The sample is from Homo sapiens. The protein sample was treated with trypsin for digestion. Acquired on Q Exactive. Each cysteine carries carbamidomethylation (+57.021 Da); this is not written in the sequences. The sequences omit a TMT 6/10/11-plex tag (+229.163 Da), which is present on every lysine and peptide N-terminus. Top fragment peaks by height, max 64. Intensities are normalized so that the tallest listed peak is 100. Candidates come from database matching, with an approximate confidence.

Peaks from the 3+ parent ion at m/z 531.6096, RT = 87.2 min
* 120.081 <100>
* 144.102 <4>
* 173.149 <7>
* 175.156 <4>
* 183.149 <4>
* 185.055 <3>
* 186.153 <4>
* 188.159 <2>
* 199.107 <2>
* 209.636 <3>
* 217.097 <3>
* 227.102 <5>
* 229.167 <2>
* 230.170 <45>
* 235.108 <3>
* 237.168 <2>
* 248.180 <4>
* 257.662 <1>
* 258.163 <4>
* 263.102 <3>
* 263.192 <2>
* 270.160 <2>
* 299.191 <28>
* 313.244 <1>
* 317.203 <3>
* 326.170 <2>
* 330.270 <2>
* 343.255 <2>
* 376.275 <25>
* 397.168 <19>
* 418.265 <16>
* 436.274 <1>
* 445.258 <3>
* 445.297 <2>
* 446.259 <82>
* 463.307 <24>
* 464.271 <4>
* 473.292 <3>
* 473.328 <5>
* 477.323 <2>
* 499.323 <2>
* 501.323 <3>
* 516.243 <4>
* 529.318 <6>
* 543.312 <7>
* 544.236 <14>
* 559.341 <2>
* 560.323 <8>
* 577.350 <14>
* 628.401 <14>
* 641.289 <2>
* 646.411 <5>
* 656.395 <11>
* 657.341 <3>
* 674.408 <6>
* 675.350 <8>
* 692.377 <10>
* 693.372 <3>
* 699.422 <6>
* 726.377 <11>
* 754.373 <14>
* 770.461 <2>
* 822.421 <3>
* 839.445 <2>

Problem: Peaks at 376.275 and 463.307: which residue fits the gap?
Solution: Measured gap 87.032 versus residue mass 87.032: a match to serine (S).

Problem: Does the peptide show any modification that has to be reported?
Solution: Modified: yes (phosphorylation on S1).

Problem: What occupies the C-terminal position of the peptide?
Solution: The residue is lysine (K).

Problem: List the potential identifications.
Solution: S[+79.9663]FPLFDNSK (near certain, 99%)

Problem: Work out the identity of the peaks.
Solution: immonium F (120.081) | b2-H3PO4 (446.259) | intact tag (230.170) | y1 (376.275) | y2 (463.307) | b1 (397.168) | b2 (544.236) | y3 (577.350) | b4 (754.373) | a4 (726.377) | b4-H3PO4 (656.395) | y4 (692.377) | y4-NH3 (675.350) | y3-NH3 (560.323) | b3-H3PO4 (543.312) | a2 (516.243) | int(FD-CO) (235.108) | int(FD) (263.102) | y5-NH3 (822.421) | y5 (839.445) | y2-H2O (445.297) | b3 (641.289) | y3-H2O (559.341)

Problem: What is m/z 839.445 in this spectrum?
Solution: The signal at m/z 839.445 is annotated y5: the last 5 residues (FDNSK), charge 1+.

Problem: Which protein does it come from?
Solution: Protein FAM83B (FAM83B, Q5T0W9), residues 664 to 672.

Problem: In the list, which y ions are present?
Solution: y1, y2, y3, y4 and y5.